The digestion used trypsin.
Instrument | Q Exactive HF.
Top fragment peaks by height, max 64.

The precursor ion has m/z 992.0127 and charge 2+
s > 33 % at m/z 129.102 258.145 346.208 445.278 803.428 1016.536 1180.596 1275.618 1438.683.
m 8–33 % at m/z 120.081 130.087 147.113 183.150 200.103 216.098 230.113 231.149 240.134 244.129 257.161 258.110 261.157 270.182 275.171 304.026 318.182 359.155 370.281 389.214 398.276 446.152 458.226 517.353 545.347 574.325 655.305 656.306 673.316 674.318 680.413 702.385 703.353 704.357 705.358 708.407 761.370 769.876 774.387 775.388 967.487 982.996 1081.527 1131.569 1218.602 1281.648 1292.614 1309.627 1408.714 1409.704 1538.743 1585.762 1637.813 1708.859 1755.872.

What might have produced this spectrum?
KVGLFYGSDGGVTQEVAQK [very high]

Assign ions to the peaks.
147.11 (y1 +K) | 275.17 (y2 +Q) | 346.21 (y3 +A) | 445.28 (y4 +V) | 574.33 (y5 +E) | 702.39 (y6 +Q) | 803.43 (y7 +T) | 1016.54 (y10 +GGV) | 1131.57 (y11 +D) | 1218.60 (y12 +S) | 1275.62 (y13 +G) | 1438.68 (y14 +Y) | 1585.76 (y15 +F) | 1755.87 (y17 +GL) | 398.28 (b4) | 545.35 (b5 +F) | 708.41 (b6 +Y) | 967.49 (b9 +GSD) | 1081.53 (b11 +GG) | 1180.60 (b12 +V) | 1281.65 (b13 +T) | 1409.70 (b14 +Q) | 705.36 (b14++) | 1538.74 (b15 +E) | 769.88 (b15++) | 1637.81 (b16 +V) | 1708.86 (b17 +A) | 129.10 (y1-H2O) | 130.09 (y1-NH3) | 257.16 (y2-H2O) | 258.15 (y2-NH3) | 761.37 (b15-NH3++) | 370.28 (a4) | 517.35 (a5) | 680.41 (a6) | 983.00 (precursor-H2O++) | 200.10 (internal AQ) | 230.11 (internal TQ) | 258.11 (internal QE) | 270.18 (internal VGL) | 318.18 (internal GLF) | 359.16 (internal TQE) | 458.23 (internal VTQE) | 120.08 (imm F)
Probably co-isolated: TNDDKVQEYIAWQGANK, 2+, precursor 990.48. Ions: 216.10 (b2) | 261.16 (y2) | 389.21 (y4) | 446.15 (b4) | 673.32 (b6) | 703.35 (y6) | 774.39 (y7)